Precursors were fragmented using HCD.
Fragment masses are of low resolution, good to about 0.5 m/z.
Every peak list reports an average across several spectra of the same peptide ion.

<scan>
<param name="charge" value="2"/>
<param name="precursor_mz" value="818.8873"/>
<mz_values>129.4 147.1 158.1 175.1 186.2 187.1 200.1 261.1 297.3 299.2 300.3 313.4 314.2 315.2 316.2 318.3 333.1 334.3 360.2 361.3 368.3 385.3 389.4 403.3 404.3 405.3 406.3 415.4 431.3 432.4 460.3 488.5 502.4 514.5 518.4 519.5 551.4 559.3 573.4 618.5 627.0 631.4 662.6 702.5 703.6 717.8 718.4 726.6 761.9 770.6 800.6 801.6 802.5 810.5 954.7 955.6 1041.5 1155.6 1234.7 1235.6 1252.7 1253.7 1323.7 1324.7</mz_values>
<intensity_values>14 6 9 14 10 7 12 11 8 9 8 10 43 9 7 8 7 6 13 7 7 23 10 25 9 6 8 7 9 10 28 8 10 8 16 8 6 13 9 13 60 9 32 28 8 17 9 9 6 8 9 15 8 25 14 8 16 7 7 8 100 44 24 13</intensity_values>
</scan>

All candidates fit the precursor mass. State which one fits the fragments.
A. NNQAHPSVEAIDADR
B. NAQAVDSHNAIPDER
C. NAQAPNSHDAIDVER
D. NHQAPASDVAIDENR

C fits best. The matched b and y ions number 5 for A, 11 for B, 18 for C and 4 for D.

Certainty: 99%
Interpreted peaks:
a2 or y1-NH3: 158.1
y1: 175.1
b2: 186.2
b3-NH3: 297.3
b3: 314.2
b4-NH3: 368.3
b4: 385.3
y3: 403.3
y3 13C: 404.3
y4: 518.4
y11++: 627.0
y5: 631.4
y12++: 662.6
y6: 702.5
y6 13C: 703.6
y13++: 726.6
y14++: 761.9
y8: 954.7
y8 13C: 955.6
y9: 1041.5
y10: 1155.6
y11-NH3: 1235.6
y11: 1252.7
y11 13C: 1253.7
y12: 1323.7
y12 13C: 1324.7